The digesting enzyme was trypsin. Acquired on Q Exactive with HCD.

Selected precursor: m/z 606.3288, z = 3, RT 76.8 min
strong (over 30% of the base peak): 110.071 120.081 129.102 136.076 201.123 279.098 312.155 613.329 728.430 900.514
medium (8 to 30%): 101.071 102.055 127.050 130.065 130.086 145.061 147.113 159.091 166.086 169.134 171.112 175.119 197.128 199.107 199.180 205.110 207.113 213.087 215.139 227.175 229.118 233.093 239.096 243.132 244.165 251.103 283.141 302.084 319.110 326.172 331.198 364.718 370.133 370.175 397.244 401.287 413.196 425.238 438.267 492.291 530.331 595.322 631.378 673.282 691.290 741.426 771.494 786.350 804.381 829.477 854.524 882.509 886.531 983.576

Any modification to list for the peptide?
No, none.

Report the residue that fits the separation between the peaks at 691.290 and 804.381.
The gap equals 113.091 and corresponds to leucine or isoleucine (L/I), which has a residue mass of 113.084.

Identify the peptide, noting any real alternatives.
1. YDTPVDIIATPTEIIR: confident

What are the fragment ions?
[(136.076, "Imm-Y"), (728.430, "y6"), (312.155, "int. PVD"), (900.514, "y8"), (279.098, "b2"), (175.119, "y1"), (829.477, "y7"), (364.718, "y6²⁺"), (631.378, "y5"), (425.238, "int. PVDI"), (102.055, "Imm-E"), (882.509, "y8-H2O"), (804.381, "b7"), (691.290, "b6"), (530.331, "y4"), (251.103, "a2"), (673.282, "b6-H2O"), (401.287, "y3")]

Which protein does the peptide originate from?
LD30155p (lost, Q9VN21), residues 222 to 237.

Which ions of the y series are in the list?
y1, y3, y4, y5, y6, y7 and y8.

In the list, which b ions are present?
b2, b6 and b7.

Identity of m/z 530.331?
The peak at m/z 530.331 belongs to y4, i.e. the last 4 residues (EIIR), charge 1+.